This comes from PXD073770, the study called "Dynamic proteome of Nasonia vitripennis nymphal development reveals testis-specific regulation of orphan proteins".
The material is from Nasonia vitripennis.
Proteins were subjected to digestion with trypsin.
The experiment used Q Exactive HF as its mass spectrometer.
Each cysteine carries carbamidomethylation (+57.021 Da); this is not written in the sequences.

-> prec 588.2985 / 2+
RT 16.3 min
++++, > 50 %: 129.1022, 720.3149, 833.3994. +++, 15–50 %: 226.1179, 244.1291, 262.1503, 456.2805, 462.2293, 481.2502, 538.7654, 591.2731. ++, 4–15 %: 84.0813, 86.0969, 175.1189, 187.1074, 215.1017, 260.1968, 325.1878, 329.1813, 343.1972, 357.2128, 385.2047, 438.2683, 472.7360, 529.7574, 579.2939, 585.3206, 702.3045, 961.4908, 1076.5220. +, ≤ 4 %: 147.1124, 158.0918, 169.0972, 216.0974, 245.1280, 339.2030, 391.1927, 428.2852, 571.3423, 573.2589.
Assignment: VDKLEEAESR
Posterior probability: 0.99
Modified residues: none
Elemental formula: C48H82N14O20
Error: -0.5 ppm
Explained intensity: 77%
Protein: Clathrin heavy chain (100114717, A0A7M7LK07)
Precursor neutral mass: 1174.582 Da
Marked peaks: y6+ = 720.31; y7+ = 833.40; y8++ = 481.25; y5+ = 591.27; y2+ = 262.15; y9++ = 538.77; internal DK = 244.13; b4+ = 456.28; y4+ = 462.23; immonium K-NH3 = 84.08; b3+ = 343.20; y8+ = 961.49; b4-H2O+ = 438.27; parent-H2O++ = 579.29; y1+ = 175.12; b3-H2O+ = 325.19; b2+ = 215.10; b5+ = 585.32; immonium L/I = 86.10; a2+ = 187.11; y9-H2O++ = 529.76; y6-H2O+ = 702.30; y9+ = 1076.52; internal DKL = 357.21; y8-NH3++ = 472.74; y3+ = 391.19; y5-H2O+ = 573.26; y1-NH3+ = 158.09; a4+ = 428.29